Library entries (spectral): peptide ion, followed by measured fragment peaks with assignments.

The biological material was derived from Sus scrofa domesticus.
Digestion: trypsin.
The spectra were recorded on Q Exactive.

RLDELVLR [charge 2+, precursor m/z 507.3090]
101.071=26
102.055=16 = imm(E)
110.071=43
112.087=16 = imm(R-NH3)
115.087=16
116.071=7
120.081=100
120.089=6
129.066=7
129.102=77
130.086=14
136.076=46
143.118=29
147.113=7
156.114=8
157.109=6 = y1-H2O
157.134=9
158.092=14 = y1-NH3
163.436=8
166.086=18
167.055=26
169.052=9
171.113=15
173.129=24
175.119=77 = y1
178.054=18
183.150=9
197.129=18
201.124=24
203.151=7
210.025=87
223.109=6
225.123=6
226.119=6
228.134=6
242.151=9
271.178=16 = y2-NH3
299.061=7
300.063=9
301.059=41
303.058=19
314.181=6 = b5^2+
361.027=6
385.221=21 = b3
420.993=48
498.796=48 = precursor-NH3^2+
500.358=7 = y4
539.276=11
558.267=17
610.320=6 = b5-NH3
627.345=20 = b5
629.401=23 = y5
643.349=9
666.369=6
671.352=6
698.417=22 = a6
701.394=18
709.382=8 = b6-NH3
726.408=30 = b6
744.429=17 = y6
811.502=13 = a7
839.500=7 = b7
857.509=9 = y7
954.564=6
ID confidence: firm

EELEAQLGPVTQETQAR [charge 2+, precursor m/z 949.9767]
102.056=6 = a1
120.080=8
126.055=10
138.055=38
163.435=12
168.065=10
175.118=8 = y1
201.697=6
204.087=7
233.166=8
246.156=7 = y2
259.092=9 = b2
300.812=7
314.170=7 = int LEA
338.931=6
354.166=8 = b3-H2O
372.175=8 = b3
607.397=7
615.342=6
653.709=7
833.383=6
1029.518=49 = y9
1086.551=100 = y10
1146.850=9
1199.619=36
1327.698=8 = y12
1328.685=10
1398.686=11
ID confidence: firm